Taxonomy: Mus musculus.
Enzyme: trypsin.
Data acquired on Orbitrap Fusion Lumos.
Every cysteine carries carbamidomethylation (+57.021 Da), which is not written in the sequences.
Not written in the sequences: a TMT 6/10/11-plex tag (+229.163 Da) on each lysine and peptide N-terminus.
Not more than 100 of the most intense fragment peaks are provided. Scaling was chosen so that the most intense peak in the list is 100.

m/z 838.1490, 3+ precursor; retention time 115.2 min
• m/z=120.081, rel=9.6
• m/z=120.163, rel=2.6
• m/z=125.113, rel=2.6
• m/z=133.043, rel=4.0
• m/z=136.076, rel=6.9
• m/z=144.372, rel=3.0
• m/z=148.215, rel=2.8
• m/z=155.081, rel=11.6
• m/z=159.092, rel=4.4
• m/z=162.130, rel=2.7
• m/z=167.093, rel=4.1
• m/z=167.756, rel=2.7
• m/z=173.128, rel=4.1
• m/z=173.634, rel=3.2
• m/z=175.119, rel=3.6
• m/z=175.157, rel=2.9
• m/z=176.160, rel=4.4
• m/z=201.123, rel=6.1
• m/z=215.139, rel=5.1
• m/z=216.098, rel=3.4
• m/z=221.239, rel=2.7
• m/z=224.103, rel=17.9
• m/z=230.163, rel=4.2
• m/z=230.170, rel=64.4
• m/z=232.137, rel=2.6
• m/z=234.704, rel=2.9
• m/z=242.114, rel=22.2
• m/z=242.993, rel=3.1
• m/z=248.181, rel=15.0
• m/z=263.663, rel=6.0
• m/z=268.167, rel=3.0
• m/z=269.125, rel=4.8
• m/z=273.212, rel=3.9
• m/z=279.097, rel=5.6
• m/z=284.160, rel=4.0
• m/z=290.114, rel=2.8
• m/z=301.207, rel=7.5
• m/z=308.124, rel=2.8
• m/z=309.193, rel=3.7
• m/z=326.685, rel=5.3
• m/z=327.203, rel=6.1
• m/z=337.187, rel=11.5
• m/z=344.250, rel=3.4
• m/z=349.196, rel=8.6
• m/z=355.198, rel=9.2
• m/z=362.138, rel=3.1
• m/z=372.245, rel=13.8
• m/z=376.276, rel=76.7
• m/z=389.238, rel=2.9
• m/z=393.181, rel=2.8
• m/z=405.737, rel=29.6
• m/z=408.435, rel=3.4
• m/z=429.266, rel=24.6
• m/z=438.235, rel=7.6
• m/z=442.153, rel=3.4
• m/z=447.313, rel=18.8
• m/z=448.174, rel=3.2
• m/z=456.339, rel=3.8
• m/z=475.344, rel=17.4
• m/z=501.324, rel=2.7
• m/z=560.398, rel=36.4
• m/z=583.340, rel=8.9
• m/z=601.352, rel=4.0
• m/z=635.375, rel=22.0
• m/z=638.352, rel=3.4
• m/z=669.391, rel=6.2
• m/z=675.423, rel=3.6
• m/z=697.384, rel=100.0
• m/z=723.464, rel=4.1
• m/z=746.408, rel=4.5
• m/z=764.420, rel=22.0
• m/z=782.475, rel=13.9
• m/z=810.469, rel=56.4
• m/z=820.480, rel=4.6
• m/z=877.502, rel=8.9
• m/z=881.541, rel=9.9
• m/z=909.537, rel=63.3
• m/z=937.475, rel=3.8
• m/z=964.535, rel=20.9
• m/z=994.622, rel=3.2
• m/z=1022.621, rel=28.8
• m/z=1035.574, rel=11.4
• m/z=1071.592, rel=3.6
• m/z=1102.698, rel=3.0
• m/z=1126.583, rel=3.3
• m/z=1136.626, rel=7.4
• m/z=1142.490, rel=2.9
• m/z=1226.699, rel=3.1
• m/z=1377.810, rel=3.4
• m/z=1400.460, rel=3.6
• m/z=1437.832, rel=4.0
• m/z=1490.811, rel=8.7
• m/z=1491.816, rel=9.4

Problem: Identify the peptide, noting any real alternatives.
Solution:
- AAGPGNLVLPGSLTASLECVK [99%]

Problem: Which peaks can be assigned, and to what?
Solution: 133.04 imm(C(cam)), 155.08 int(GP), 173.13 int(SL-CO), 201.12 int(SL), 215.14 int(LT), 224.10 int(PGS-H2O), 230.17 cleaved tag, 242.11 int(PGS), 268.17 int(LPG), 269.13 int(PGN), 273.21 a1, 301.21 b1, 327.20 int(NLV), 344.25 a2, 355.20 int(LPGS), 372.25 b2, 376.28 y1, 429.27 b3, 475.34 y2, 583.34 b5, 635.38 y3, 669.39 a6, 697.38 b6, 746.41 y4-H2O, 764.42 y4, 782.48 a7, 810.47 b7, 877.50 y5, 881.54 a8, 909.54 b8, 964.54 y6, 994.62 a9, 1022.62 b9, 1035.57 y7, 1136.63 y8, 1490.81 y12, 1491.82 y12 M+1

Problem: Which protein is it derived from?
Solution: APC membrane recruitment protein 2 (Amer2, Q8CCJ4), residues 212 to 232.

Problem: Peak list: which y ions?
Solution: y1, y2, y3, y4, y5, y6, y7, y8 and y12.